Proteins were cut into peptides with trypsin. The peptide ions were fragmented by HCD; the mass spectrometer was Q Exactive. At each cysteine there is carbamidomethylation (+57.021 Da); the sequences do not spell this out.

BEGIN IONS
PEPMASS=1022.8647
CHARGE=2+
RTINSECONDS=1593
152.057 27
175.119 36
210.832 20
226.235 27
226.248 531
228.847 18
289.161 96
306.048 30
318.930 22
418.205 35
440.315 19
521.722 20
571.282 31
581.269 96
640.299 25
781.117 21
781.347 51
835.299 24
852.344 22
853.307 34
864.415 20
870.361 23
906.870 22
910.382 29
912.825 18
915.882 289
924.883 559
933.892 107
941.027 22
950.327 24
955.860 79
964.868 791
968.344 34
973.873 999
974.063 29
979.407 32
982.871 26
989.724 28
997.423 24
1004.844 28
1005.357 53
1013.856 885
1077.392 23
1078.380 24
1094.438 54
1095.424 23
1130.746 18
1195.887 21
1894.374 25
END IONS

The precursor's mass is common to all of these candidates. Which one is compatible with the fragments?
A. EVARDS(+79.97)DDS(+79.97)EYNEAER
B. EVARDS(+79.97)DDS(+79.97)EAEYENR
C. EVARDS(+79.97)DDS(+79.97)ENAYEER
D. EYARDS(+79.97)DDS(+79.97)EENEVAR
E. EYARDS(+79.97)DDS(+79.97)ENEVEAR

The peptide is EVARDS(+79.97)DDS(+79.97)EAEYENR (B). Matched b and y ion counts: 7 for A, 10 for B, 7 for C, 1 for D and 1 for E.

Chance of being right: 99%
Assigned peaks: 175.12 [y1 +R], 289.16 [y2 +N], 418.21 [y3 +E], 581.27 [y4 +Y], 781.35 [y6 +AE], 910.38 [y7 +E], 1077.39 [y8 +S(+79.97)], 571.28 [b5], 853.31 [b7 +S(+79.97)D], 968.34 [b8 +D], 979.41 [y8-H3PO4], 1094.44 [y9-H3PO4], 640.30 [b6-H3PO4], 835.30 [b7-H2O], 870.36 [b8-H3PO4], 950.33 [b8-H2O], 973.87 [prec-H3PO4++], 1013.86 [prec-H2O++]